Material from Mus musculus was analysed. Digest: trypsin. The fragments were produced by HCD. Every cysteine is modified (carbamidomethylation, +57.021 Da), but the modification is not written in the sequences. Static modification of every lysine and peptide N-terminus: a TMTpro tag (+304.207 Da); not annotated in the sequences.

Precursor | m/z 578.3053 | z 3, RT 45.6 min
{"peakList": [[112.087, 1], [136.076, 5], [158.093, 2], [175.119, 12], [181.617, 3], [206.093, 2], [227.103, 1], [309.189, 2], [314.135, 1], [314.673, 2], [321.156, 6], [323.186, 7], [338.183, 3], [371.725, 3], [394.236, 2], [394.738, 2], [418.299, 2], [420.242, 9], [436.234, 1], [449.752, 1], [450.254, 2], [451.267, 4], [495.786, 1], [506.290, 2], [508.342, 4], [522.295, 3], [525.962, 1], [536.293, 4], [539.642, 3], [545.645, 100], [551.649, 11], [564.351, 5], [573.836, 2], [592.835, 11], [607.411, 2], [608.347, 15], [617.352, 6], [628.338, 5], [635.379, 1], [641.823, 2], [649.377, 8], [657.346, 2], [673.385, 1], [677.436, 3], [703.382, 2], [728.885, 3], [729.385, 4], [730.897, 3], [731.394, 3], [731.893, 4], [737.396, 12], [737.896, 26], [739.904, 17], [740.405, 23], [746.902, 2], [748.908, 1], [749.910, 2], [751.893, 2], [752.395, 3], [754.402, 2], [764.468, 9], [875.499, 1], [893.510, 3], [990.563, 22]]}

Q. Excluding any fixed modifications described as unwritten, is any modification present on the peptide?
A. Yes, it carries phosphorylation on S2.

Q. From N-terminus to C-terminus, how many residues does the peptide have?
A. Residue count: 11.

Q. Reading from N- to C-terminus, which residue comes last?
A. That is arginine (R).

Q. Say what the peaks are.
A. 112.087 imm(R-NH3) | 136.076 imm(Y) | 158.093 y1-NH3 | 175.119 y1 | 227.103 int PE | 314.135 int PES | 321.156 y2-NH3 | 323.186 b3-H3PO4 2+ | 338.183 y2 | 420.242 b1 | 436.234 b5-H3PO4 2+ | 451.267 y3 | 495.786 y8 2+ | 536.293 b7-H3PO4 2+ | 545.645 precursor-H3PO4 3+ | 564.351 y4 | 573.836 y9 2+ | 592.835 b8-H3PO4 2+ | 608.347 y10-H3PO4 2+ | 641.823 b8 2+ | 649.377 b9-H3PO4 2+ | 677.436 y5 | 764.468 y6 | 875.499 y7-H2O | 893.510 y7 | 990.563 y8

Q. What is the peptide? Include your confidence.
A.
  DS[Phospho]RPESIIIYR, probability 0.99

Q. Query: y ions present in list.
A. y1, y2, y3, y4, y5, y6, y7, y8 and y9.

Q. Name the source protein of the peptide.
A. Transmembrane protein 169 (Tmem169, Q8BG50), residues 46 to 56.

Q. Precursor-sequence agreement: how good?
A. theoretical_mz=578.3033; error=+3.4 ppm.

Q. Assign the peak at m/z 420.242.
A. m/z 420.242 represents b1, namely the first residue (D), charge 1+.